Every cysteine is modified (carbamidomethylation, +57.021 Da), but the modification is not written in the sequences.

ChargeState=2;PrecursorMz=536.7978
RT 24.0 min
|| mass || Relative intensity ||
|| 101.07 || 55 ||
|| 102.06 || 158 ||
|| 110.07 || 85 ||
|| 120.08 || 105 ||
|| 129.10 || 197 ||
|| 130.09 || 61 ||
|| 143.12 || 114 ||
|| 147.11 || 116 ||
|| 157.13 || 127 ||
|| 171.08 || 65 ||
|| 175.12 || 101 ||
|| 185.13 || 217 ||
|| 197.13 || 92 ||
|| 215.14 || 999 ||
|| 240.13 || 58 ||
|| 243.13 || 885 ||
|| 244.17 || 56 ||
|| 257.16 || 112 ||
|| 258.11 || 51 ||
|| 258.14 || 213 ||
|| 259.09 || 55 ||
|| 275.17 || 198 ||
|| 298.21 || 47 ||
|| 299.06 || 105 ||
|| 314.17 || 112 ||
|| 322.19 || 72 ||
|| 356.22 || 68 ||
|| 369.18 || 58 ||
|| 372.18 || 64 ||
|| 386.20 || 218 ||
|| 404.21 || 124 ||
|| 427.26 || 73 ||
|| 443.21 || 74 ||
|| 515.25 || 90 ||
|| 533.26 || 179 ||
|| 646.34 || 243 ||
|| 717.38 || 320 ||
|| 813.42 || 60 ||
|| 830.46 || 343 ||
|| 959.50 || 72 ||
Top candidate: LELALEEQK, 99%
Modified residues: none; Precursor error: -0.1 ppm; Matched intensity: 85%; Neutral mass: 1071.581 Da
Matched peaks:
101.07,imm Q
102.06,imm E
129.10,y1-H2O
130.09,y1-NH3
147.11,y1
157.13,int(LA-CO)
185.13,int(LA)
215.14,a2
243.13,b2
257.16,y2-H2O
258.11,int(EQ)
258.14,y2-NH3
259.09,int(EE)
275.17,y2
298.21,int(LAL)
314.17,int(ELA)
356.22,b3
372.18,int(LEE)
386.20,y3-H2O
404.21,y3
427.26,b4
443.21,int(ALEE)
515.25,y4-H2O
533.26,y4
646.34,y5
717.38,y6
830.46,y7
959.50,y8

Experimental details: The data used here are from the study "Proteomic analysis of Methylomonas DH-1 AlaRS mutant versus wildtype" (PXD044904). Species: Methylomonas sp. Conditions of this sample: strain: DH-1; material: cells; medium: nitrate mineral salts medium with 20% methane. Digestion of the proteins employed trypsin. MS instrument: Q Exactive Plus | fragmentation: HCD.